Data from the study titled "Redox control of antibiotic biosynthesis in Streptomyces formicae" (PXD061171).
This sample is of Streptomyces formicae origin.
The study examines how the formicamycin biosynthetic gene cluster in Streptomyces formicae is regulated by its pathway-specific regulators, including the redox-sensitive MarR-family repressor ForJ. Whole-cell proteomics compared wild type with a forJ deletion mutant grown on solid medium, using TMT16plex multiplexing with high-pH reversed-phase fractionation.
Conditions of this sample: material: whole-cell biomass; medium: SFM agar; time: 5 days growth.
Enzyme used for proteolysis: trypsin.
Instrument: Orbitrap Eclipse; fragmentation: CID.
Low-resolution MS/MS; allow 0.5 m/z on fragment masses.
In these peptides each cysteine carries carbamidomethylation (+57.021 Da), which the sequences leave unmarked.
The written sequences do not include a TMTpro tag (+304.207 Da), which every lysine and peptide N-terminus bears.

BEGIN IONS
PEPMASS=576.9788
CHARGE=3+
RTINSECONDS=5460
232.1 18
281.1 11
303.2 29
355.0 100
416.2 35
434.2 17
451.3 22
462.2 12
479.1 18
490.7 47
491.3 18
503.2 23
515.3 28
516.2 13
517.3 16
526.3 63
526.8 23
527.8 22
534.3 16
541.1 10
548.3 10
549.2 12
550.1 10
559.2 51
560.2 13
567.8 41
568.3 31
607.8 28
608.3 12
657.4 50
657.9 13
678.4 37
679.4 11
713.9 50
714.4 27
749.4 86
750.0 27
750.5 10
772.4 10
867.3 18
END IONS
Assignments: 232.1: y2 +GR, 303.2: y3 +A, 416.2: y4 +L, 515.3: y5 +V, 678.4: y6 +Y, 434.2: b1 +E, 549.2: b2 +D, 867.3: b5 +FNG, 490.7: b6²⁺ +L, 526.3: b7²⁺ +A, 607.8: b8²⁺ +Y, 657.4: b9²⁺ +V, 713.9: b10²⁺ +L, 517.3: y10²⁺ or b7-H2O²⁺, 749.4: y7 or b11²⁺, 516.2: y5 13C, 679.4: y6 13C
Match: EDFNGLAYVLAGR
Assignment confidence: confident, 99%
Not ruled out: none
Modifications: only the fixed ones; Mass error: -1.2 ppm; Bonds covered: 9 of 12; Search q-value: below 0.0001; From protein: Putative chromosome condensation protein (KY5_4147, A0A291QCI8); Organism: Streptomyces formicae; Observed mass: 1727.915 Da